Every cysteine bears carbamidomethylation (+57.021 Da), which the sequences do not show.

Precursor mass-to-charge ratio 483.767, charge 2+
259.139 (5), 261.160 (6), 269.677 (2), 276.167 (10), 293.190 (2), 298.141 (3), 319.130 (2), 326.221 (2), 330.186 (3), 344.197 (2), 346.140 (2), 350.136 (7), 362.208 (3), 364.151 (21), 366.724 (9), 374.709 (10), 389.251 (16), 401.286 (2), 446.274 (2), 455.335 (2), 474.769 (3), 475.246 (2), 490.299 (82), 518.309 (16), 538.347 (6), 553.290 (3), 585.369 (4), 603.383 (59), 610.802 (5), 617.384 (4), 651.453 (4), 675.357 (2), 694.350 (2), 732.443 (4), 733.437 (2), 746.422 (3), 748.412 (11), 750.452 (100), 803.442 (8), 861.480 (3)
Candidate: SEFLTITR
Probability correct: 99%
Modifications: none; Intensity explained: 75%; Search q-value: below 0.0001; Protein match: Large ribosomal subunit assembly factor BipA (typA, Q1D6Z7); Observed mass: 965.519 Da
Identified fragments:
* 750.452 = y6
* 490.299 = y4
* 603.383 = y5
* 364.151 = b3
* 389.251 = y3
* 276.167 = y2
* 366.724 = y6-H2O²⁺
* 261.160 = FL internal
* 259.139 = y2-NH3
* 585.369 = y5-H2O
* 732.443 = y6-H2O
* 861.480 = y7-H2O
* 362.208 = FLT internal
* 346.140 = b3-H2O
* 344.197 = FLT-H2O internal
* 293.190 = y5-H2O²⁺

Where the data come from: This one is from Myxococcus xanthus DK 1622. Cells grown exponentially in 1% CTT broth; whole-cell SLS lysis, trypsin digest and DIA, or biotin labelling, streptavidin pull-down and on-bead digest with DDA; nanoLC C18, Orbitrap Exploris 480, HCD. Experimental condition: strain: DK1622 background; material: cells. Peptides were generated by digestion with trypsin. Setup: Orbitrap Exploris 480, HCD.